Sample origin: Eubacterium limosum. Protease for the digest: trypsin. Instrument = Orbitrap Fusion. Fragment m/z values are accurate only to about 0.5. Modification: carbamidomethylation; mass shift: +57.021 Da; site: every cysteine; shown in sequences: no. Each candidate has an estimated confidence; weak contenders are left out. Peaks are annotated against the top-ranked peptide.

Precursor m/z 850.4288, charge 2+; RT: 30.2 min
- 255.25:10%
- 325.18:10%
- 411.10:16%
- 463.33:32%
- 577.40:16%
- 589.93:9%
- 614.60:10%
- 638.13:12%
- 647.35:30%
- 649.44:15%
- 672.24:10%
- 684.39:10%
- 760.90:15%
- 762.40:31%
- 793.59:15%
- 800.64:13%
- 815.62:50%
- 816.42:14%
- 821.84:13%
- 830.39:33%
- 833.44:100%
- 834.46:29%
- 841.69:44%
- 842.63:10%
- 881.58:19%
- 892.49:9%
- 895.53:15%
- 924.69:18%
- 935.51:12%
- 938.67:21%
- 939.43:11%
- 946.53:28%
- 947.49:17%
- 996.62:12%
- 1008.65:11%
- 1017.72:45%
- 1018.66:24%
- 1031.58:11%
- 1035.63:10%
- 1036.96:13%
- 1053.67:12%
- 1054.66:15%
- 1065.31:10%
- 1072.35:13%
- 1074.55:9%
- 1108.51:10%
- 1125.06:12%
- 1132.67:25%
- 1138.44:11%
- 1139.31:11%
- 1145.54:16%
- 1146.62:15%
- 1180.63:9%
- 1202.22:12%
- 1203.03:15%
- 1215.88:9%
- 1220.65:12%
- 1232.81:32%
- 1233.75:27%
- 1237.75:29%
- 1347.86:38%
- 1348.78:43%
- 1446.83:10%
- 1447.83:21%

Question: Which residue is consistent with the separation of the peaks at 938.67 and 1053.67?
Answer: Between the peaks lies a gap of 115.00, matching aspartate (D), for which the residue mass is 115.03.

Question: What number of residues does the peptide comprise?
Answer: A total of 17 residues.

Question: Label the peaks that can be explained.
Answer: y4 463.33 | y6 +AL 647.35 | y7 +D 762.40 | y8 +A 833.44 | y9 +L 946.53 | y10 +A 1017.72 | y11 +Q 1145.54 | y12 +S 1232.81 | y13 +D 1347.86 | y14 +V 1446.83 | b10 938.67 | b11 +D 1053.67 | b13 +AL 1237.75 | b11-H2O 1035.63 | b13-NH3 1220.65 | a4 325.18 | p-H2O++ 841.69 | y8 isotope 834.46 | y9 isotope 947.49 | y10 isotope 1018.66 | y11 isotope 1146.62 | y12 isotope 1233.75

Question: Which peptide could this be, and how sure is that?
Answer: GPVVDSQALADALNSDK
ID confidence: very high, 99%